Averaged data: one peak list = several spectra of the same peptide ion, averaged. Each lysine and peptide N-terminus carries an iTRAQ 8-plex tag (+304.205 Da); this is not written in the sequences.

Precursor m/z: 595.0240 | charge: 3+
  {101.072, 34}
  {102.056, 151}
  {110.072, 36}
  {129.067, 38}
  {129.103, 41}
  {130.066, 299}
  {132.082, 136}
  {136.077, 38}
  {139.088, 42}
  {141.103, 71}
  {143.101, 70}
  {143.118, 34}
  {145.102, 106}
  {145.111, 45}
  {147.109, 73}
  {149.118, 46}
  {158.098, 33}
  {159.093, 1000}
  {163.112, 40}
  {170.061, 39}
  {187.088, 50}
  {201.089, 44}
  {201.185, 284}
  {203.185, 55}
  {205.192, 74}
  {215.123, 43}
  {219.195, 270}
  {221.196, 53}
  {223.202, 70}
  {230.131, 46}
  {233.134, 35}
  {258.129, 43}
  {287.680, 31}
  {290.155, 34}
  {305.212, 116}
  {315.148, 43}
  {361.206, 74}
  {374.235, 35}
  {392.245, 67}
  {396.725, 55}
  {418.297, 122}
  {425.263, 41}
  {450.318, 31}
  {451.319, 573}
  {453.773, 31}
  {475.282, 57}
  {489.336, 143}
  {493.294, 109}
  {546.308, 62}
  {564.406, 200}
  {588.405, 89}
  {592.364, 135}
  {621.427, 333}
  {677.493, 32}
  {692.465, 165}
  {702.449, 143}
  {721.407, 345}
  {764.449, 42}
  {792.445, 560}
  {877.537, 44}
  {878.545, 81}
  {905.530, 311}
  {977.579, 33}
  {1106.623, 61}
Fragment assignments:
ion	m/z
y1	451.319
y2	564.406
y3	621.427
y4	692.465
y5	878.545
b1	392.245
b2	493.294
b3	592.364
b4	721.407
b5	792.445
b6	905.530
b2-H2O	475.282
a5	764.449
a6	877.537
int(AG-CO)	101.072
int(AG)	129.067
int(EA)	201.089
int(WA-CO)	230.131
int(WA)	258.129
int(WAG)	315.148
immonium E	102.056
immonium W	159.093
intact tag	305.212
ID: STVEAIWAGIK
Estimated confidence: 99%
Elemental formula: C68[13C]14H135N19[15N]2O22; Theoretical neutral mass: 1782.0501 Da; Cleavages seen: 10 of 10; From protein: Aspartate--ammonia ligase (asnA, P00963); Protein positions: 135-145

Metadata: The material is from Escherichia coli. Acquired with HCD fragmentation.